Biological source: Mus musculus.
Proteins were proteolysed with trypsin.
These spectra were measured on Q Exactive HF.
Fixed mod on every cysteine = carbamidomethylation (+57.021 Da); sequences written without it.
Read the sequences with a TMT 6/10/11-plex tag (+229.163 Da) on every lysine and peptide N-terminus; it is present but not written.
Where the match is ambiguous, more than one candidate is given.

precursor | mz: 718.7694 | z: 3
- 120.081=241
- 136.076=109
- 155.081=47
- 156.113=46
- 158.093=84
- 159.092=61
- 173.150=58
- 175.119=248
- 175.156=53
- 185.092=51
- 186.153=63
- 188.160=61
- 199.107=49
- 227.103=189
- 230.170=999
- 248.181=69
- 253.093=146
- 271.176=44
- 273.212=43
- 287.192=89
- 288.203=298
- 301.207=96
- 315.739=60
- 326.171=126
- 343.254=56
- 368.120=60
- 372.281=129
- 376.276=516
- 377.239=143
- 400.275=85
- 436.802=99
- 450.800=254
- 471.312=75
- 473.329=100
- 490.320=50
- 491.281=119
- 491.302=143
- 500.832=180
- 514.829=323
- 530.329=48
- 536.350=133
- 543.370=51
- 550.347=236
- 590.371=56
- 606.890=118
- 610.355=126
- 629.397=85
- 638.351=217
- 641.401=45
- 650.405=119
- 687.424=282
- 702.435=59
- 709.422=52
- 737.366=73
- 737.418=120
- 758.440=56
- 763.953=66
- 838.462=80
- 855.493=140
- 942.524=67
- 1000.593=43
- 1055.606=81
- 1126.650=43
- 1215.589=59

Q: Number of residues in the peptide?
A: Residues: 15.

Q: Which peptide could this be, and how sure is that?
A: AKLEQALSPEVLELR
Certainty: confident, 99%

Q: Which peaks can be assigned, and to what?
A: {"y1": 175.119, "y2": 288.203, "y4": 530.329, "y5": 629.397, "y6": 758.440, "y7": 855.493, "y8": 942.524, "y9": 1055.606, "y10": 1126.650, "b1": 301.207, "b4²⁺": 450.800, "b5²⁺": 514.829, "b6²⁺": 550.347, "b7²⁺": 606.890, "b8²⁺": 650.405, "y1-NH3": 158.093, "y2-NH3": 271.176, "y7-NH3": 838.462, "b8-H2O²⁺": 641.401, "a1": 273.212, "internal-PEV": 326.171, "cleaved tag": 230.170}

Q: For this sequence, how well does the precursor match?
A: Using the theoretical m/z of 718.7681, one obtains an error of +1.8 ppm.

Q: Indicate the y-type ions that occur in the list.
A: y1, y2, y4, y5, y6, y7, y8, y9 and y10.

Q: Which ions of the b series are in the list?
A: b1, b4, b5, b6, b7 and b8.

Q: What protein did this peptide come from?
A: BolA-like protein 1 (Bola1, Q9D8S9), residues 38 to 52.